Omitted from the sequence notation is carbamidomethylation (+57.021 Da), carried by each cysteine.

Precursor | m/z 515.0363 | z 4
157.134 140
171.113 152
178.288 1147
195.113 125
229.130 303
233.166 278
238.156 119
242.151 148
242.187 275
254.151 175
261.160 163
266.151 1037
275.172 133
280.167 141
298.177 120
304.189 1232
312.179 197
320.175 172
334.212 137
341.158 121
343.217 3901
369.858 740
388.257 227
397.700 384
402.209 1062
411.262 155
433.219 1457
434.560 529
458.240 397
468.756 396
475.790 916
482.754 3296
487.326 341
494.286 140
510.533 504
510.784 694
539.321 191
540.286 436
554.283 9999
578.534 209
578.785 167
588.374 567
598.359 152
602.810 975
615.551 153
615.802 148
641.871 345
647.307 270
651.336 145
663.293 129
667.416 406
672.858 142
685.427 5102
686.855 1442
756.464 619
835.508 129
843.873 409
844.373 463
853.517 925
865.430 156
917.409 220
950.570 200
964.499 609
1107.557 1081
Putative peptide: TGNRHDLAVE[+14.0157]PPAPTVLQK
Match probability: 90%
Mods: methylation on E10; Formula: C90H149N27O28; Calculated monoisotopic mass: 2056.1065 Da; Bond coverage: 12 of 18; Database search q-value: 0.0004; Protein: Phosphopentomutase (deoB, P0A6K8); Location: 227-245; Taxon: Escherichia coli; Neutral mass: 2056.116 Da
Peak identities: 171.11 [internal-AV]; 195.11 [internal-PP]; 242.15 [internal-LQ]; 266.15 [internal-PPA]; 275.17 [y2]; 280.17 [internal-PTV-H2O]; 298.18 [internal-PTV]; 334.21 [y6-H2O++]; 341.16 [b6++]; 343.22 [y6++]; 369.86 [b10+++]; 388.26 [y3]; 397.70 [b7++]; 402.21 [b11+++]; 411.26 [internal-PTVL]; 433.22 [b8++]; 434.56 [b12+++]; 458.24 [b13+++]; 475.79 [y9++]; 482.75 [b9++]; 487.33 [y4]; 510.53 [p-H2O++++]; 510.78 [p-NH3++++]; 539.32 [internal-PTVLQ]; 554.28 [b10++]; 588.37 [y5]; 602.81 [b11++]; 651.34 [b12++]; 663.29 [b6-H2O]; 667.42 [y6-H2O]; 685.43 [y6]; 686.86 [b13++]; 756.46 [y7]; 835.51 [y8-H2O]; 853.52 [y8]; 865.43 [b8]; 950.57 [y9]; 964.50 [b9]; 1107.56 [b10]

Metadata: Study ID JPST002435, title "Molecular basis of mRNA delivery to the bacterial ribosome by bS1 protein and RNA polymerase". The sample under study is from Escherichia coli. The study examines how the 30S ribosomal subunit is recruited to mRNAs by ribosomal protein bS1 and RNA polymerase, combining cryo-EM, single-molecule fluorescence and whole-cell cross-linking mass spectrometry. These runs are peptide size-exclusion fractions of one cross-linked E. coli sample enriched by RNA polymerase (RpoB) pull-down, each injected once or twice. The protease used was trypsin. Fragmentation was carried out by HCD, with Orbitrap Fusion Lumos as the instrument.